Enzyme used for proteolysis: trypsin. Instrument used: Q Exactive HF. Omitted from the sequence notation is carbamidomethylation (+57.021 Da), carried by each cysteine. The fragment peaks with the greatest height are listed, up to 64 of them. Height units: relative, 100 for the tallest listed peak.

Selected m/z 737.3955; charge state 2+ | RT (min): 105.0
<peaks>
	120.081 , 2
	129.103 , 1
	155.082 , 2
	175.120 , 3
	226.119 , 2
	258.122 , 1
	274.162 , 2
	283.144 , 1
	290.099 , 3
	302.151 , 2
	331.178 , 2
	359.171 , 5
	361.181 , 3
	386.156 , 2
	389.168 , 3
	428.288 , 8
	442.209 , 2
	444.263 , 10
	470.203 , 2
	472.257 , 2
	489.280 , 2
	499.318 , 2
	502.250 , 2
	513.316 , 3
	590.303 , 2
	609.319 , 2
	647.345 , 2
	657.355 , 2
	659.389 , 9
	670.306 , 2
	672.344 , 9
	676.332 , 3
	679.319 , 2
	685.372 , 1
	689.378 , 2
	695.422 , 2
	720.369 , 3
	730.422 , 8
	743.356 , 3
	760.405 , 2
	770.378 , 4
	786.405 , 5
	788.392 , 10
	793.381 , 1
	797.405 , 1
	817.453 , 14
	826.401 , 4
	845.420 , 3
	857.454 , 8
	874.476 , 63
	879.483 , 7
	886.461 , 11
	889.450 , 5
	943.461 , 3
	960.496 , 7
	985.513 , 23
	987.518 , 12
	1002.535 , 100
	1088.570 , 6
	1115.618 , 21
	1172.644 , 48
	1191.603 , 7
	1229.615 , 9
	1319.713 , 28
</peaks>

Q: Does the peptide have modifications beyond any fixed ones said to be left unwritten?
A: Modifications to report: none.

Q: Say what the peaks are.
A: {"120.08": "Imm-F", "155.08": "b2", "175.12": "y1", "302.15": "b3", "331.18": "a4", "359.17": "b4", "444.26": "a5", "472.26": "b5", "489.28": "y4", "659.39": "y6", "730.42": "y7", "817.45": "y8", "857.45": "y9-NH3", "874.48": "y9", "985.51": "b11", "1002.54": "y10", "1115.62": "y11", "1172.64": "y12", "1319.71": "y13"}

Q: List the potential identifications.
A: GPFGIQGSAGLQSVR (very high, 99%)